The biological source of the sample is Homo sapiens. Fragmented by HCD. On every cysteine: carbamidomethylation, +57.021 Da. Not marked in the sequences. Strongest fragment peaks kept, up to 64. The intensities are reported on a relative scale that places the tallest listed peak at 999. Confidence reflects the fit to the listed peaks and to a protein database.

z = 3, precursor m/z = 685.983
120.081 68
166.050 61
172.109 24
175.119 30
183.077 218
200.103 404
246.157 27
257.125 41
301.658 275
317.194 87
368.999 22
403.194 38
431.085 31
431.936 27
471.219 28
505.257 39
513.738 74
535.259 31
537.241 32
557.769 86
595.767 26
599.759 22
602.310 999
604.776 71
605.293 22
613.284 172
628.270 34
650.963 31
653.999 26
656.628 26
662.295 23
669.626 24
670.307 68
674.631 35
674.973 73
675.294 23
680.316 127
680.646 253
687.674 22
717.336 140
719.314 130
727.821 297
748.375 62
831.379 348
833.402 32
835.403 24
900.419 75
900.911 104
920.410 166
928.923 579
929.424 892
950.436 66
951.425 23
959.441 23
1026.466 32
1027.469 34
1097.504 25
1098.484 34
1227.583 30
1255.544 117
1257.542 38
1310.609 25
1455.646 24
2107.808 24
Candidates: {"AQGPSGHLSDFQNDPGMAAR": 0.99}
Mods: none | Chemical formula: C85H130N28O30S | Bonds covered: 13 of 19 | Protein: Probable G-protein coupled receptor 156 (GPR156, Q8NFN8) | Protein's organism: Homo sapiens | Neutral mass: 2054.927 Da
Fragment annotation: 120.081 [imm(F)] | 172.109 [a2+] | 175.119 [y1+] | 183.077 [b2-NH3+] | 200.103 [b2+] | 246.157 [y2+] | 257.125 [b3+] | 301.658 [y6++] | 317.194 [y3+] | 471.219 [y9-H2O++] | 505.257 [y5+] | 602.310 [y6+] | 604.776 [b12-NH3++] | 613.284 [b12++] | 670.307 [b13++] | 717.336 [y7+] | 719.314 [b14-NH3++] | 727.821 [b14++] | 748.375 [b8+] | 831.379 [y8+] | 835.403 [b9+] | 900.419 [y17++] | 920.410 [y18-NH3++] | 928.923 [y18++] | 929.424 [y18++ iso1] | 950.436 [b10+] | 959.441 [y9+] | 1097.504 [b11+]